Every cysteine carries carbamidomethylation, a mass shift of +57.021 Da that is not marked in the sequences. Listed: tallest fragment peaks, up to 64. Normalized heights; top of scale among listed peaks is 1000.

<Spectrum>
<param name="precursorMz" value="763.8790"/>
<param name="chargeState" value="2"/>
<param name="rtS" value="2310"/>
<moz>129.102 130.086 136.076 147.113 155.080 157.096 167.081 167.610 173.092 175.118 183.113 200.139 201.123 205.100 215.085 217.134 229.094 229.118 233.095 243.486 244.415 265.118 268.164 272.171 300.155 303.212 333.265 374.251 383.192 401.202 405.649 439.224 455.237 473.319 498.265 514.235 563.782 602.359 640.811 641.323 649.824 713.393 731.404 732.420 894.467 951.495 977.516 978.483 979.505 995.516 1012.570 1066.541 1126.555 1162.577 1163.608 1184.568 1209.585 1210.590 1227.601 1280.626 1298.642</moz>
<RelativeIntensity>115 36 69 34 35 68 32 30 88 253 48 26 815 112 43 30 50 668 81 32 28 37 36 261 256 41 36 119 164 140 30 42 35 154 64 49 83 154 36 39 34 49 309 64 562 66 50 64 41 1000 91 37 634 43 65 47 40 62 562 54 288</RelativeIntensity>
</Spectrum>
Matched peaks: imm. Y at 136.076, int. AT-H2O at 155.080, int. AT at 173.092, y1 at 175.118, int. AK at 200.139, a2 at 201.123, int. TM-CO at 205.100, int. TM-H2O at 215.085, b2 at 229.118, int. TM at 233.095, int. TY at 265.118, b3 at 300.155, y2 at 303.212, y3 at 374.251, b4-H2O at 383.192, b4 at 401.202, y7-NH3^2 at 439.224, y4 at 473.319, y8^2 at 498.265, b5-H2O at 514.235, y9^2 at 563.782, y5 at 602.359, y11^2 at 649.824, y6-H2O at 713.393, y6 at 731.404, y7 at 894.467, y8-NH3 at 978.483, y8 at 995.516, y9 at 1126.555, y10-H2O at 1209.585, y10 at 1227.601, y11-H2O at 1280.626, y11 at 1298.642
Call: DLATMTYEEVAKR
Conf.: near certain, 99%
Modifications: none
Chemical formula: C65H107N17O23S
Calculated monoisotopic mass: 1525.7446 Da
Mass error: -0.8 ppm
Share of listed intensity explained: 82%
Cleavages seen: 11 of 12
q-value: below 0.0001
Source protein: Fatty acid synthase subunit beta (FAS1, P07149)
Taxon: Saccharomyces cerevisiae
Measured neutral mass: 1525.743 Da
Order not shown by the fragments: D1-L2

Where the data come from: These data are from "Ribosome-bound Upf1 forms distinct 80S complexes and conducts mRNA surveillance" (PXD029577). Origin (species): Saccharomyces cerevisiae. Conditions of this sample: method: Orbitrap Fusion Lumos, C-terminal FLAG tag dataset. Proteins were cut into peptides with trypsin.